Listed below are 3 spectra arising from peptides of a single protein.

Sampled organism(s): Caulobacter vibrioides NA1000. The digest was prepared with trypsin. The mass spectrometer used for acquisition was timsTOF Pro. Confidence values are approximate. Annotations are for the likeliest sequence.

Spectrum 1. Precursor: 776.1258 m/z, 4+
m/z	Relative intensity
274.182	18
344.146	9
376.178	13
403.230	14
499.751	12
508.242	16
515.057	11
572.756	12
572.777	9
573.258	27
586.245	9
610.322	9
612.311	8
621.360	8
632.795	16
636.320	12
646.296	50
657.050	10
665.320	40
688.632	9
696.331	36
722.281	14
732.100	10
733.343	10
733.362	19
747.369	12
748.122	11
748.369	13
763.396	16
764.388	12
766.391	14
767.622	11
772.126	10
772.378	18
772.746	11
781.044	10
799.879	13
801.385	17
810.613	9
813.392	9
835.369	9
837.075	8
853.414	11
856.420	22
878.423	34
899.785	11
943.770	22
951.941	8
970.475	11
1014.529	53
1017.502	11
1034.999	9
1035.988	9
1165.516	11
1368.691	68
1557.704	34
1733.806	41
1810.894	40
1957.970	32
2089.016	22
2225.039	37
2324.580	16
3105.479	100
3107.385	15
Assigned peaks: 274.182 -> y2+ +VR; 403.230 -> y3+ +E; 665.320 -> y5+ +FD; 764.388 -> y6+ +V; 1014.529 -> y8+ +HI; 636.320 -> y11++ +AGE; 1368.691 -> y12+ +P; 799.879 -> y14++ +DD; 856.420 -> y15++ +L; 1810.894 -> y16+ +V; 1957.970 -> y17+ +F; 696.331 -> y18+++ +E; 837.075 -> y21+++ +WVH; 878.423 -> b8+; 508.242 -> b9++ +H; 572.756 -> b10++ +E; 646.296 -> b11++ +F; 1733.806 -> b15+; 2225.039 -> b20+; 747.369 -> y6-NH3+; 733.362 -> y13-H2O++; 970.475 -> y17-H2O++; 1034.999 -> y18-H2O++; 344.146 -> int(LDD)
Ranking:
* DGPHSVWVHEFVLDDPAGEHIVFDEVR - 99%

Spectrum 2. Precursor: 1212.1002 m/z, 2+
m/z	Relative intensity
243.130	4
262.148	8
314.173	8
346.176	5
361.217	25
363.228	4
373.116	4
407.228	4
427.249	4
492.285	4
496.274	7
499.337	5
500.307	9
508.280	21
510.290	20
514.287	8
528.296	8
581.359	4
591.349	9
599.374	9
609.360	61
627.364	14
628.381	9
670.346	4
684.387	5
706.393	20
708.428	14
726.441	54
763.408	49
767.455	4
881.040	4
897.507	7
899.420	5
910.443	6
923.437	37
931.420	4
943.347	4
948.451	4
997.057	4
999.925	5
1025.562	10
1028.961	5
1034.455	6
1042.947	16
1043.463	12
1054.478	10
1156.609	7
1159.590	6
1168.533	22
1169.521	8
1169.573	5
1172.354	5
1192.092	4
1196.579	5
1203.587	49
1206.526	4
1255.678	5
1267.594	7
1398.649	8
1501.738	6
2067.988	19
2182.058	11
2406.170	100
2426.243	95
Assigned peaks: 262.148 -> y2+ +SR; 361.217 -> y3+ +V; 508.280 -> y4+ +F; 706.393 -> y6+ +PT; 763.408 -> y7+ +G; 923.437 -> y8+ +C(cam); 1054.478 -> y9+ +M; 1168.533 -> y10+ +N; 1267.594 -> y11+ +V; 1398.649 -> y12+ +M; 948.451 -> y17++; 2067.988 -> y19+ +AT; 243.130 -> b2+ +EI; 427.249 -> b4+ +IA; 528.296 -> b5+ +T; 627.364 -> b6+ +V; 726.441 -> b7+ +V; 897.507 -> b9+ +GN; 1025.562 -> b10+ +Q; 1156.609 -> b11+ +M; 1255.678 -> b12+ +V; 510.290 -> b5-H2O+; 609.360 -> b6-H2O+; 708.428 -> b7-H2O+; 500.307 -> a5+; 599.374 -> a6+; 1203.587 -> precursor-NH3++; 346.176 -> int(PTF)
Ranking:
* EIIATVVGNQMVNMC(cam)GPTFVSR - 99%

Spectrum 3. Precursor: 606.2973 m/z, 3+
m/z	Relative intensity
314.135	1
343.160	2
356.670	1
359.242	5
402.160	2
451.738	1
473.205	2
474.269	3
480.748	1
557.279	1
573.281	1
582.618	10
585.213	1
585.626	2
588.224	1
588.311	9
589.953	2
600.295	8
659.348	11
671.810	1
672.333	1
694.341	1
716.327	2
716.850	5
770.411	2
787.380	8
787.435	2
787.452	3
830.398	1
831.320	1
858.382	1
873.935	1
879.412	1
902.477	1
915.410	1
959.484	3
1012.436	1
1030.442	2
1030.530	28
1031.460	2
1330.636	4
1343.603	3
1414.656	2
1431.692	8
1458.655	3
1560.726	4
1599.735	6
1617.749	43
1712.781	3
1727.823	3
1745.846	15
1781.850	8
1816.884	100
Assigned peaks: 359.242 -> y3+ +AIR; 474.269 -> y4+ +D; 588.311 -> y5+ +N; 659.348 -> y6+ +A; 787.435 -> y7+ +K; 902.477 -> y8+ +D; 451.738 -> y8++; 959.484 -> y9+ +G; 1030.530 -> y10+ +A; 573.281 -> y11++ +D; 1330.636 -> y13+ +NA; 1431.692 -> y14+ +T; 1560.726 -> y15+ +E; 1617.749 -> y16+ +G; 1745.846 -> y17+ +K; 582.618 -> y17+++; 672.333 -> b7+; 858.382 -> b9+ +DA; 915.410 -> b10+ +G; 1030.442 -> b11+ +D; 1343.603 -> b14+ +KAN; 1458.655 -> b15+ +D; 770.411 -> y7-NH3+; 1414.656 -> y14-NH3+; 1599.735 -> y16-H2O+; 1727.823 -> y17-H2O+; 1012.436 -> b11-H2O+; 830.398 -> a9+; 600.295 -> precursor-H2O+++; 1816.884 -> precursor+; 402.160 -> int(GETN)
Ranking:
* AKGETNADAGDKANDAIR - 99%

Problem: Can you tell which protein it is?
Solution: NAD-specific glutamate dehydrogenase GdhZ (gdhZ, A0A0H3C571).